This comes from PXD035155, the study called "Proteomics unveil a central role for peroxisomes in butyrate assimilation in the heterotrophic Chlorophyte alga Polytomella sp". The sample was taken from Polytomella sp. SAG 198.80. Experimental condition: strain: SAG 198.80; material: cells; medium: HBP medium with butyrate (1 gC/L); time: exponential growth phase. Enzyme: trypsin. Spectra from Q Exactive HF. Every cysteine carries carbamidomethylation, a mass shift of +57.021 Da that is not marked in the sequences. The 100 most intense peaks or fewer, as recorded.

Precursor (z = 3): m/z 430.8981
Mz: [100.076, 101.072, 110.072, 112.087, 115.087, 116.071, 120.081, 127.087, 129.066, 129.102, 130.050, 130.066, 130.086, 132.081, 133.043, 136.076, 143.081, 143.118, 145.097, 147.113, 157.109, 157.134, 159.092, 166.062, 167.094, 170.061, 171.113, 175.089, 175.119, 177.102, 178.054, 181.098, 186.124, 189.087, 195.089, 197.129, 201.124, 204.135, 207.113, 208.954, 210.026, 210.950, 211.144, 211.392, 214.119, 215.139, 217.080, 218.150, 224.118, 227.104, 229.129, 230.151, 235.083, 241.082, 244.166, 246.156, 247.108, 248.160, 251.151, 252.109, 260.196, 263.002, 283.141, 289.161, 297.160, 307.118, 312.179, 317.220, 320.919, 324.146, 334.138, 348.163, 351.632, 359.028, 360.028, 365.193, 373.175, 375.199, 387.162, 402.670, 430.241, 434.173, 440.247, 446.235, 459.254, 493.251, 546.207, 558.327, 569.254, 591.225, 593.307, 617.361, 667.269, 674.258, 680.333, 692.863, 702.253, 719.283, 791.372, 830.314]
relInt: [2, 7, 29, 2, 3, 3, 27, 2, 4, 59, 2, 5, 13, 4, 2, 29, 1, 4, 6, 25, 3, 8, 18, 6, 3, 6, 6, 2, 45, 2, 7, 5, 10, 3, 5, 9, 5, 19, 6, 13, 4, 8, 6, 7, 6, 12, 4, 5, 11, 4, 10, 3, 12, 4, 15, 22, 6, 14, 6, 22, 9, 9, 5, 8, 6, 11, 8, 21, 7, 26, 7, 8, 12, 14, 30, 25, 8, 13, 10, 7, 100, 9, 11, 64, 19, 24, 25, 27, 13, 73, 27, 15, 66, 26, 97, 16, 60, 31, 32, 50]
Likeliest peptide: GKPTVQSFAEAR
Assignment confidence: 99%
Mods: none; Chemical formula: C56H91N17O18; Calculated monoisotopic mass: 1289.6728 Da; Explained intensity: 22%; Cleavages seen: 7 of 11; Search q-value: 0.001; Protein: DNA-directed RNA polymerase (PPAR00522_LOCUS6298, A0A6U0UTK4); Neutral mass: 1289.672 Da; Order not fixed by the main ion series: G1-K2, P3-Q6
Ions assigned: 101.072 = immonium Q | 112.087 = immonium R-NH3 | 120.081 = immonium F | 157.109 = y1-H2O | 175.119 = y1 | 186.124 = b2 | 229.129 = y2-NH3 | 246.156 = y2 | 375.199 = y3 | 446.235 = y4 | 593.307 = y5 | 680.333 = y6 | 791.372 = y7-NH3